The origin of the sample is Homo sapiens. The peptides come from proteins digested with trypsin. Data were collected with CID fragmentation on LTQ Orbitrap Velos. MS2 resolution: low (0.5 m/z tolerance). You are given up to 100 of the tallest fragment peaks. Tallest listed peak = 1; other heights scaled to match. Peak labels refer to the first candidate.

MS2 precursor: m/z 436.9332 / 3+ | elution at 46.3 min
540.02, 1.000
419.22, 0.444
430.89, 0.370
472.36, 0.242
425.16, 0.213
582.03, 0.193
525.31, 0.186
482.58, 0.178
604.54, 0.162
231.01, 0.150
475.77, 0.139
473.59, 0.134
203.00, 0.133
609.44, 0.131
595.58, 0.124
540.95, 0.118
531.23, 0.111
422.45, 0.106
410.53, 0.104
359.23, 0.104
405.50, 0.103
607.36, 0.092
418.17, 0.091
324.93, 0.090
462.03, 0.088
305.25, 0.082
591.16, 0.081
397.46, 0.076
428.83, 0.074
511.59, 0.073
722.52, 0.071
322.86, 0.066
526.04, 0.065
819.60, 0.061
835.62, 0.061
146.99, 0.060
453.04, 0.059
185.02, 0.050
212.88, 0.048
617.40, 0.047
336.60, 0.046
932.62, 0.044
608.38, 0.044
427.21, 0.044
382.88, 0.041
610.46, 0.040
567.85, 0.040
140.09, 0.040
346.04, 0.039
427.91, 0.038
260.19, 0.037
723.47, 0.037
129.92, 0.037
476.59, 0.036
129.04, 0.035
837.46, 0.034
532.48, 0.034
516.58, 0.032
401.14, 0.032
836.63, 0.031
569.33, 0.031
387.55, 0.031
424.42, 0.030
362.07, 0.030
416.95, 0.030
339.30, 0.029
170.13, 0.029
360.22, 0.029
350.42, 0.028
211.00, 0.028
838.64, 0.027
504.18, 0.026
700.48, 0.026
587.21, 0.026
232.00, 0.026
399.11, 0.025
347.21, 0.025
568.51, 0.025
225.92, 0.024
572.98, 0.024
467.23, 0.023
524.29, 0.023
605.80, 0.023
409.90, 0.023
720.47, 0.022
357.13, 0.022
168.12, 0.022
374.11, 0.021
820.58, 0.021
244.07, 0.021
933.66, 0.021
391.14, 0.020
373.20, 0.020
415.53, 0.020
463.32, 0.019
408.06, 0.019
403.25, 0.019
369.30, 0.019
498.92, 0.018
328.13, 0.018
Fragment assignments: {"a2": 203.00, "b2": 231.01, "y2": 260.19, "y5^2": 305.25, "b3": 346.04, "y3": 359.23, "y3 M+1": 360.22, "y7^2": 418.17, "b7^2": 419.22, "parent-H2O^3": 430.89, "y4": 472.36, "b8^2": 475.77, "y8^2": 482.58, "b9^2": 525.31, "y9^2": 540.02, "b10^2": 582.03, "b5": 587.21, "y10-H2O^2": 595.58, "y10^2": 604.54, "y5": 609.44, "y5 M+1": 610.46, "b6": 700.48, "y6": 722.52, "y6 M+1": 723.47, "y7": 835.62, "y7 M+1": 836.63, "b7": 837.46}
Best match: TEDKILHIVIK
Chance of being right: 99%
Modifications: none
Formula: C60H105N15O17
Mass error: -2.7 ppm
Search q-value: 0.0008
Species: Homo sapiens
Order not fixed by the main ion series: none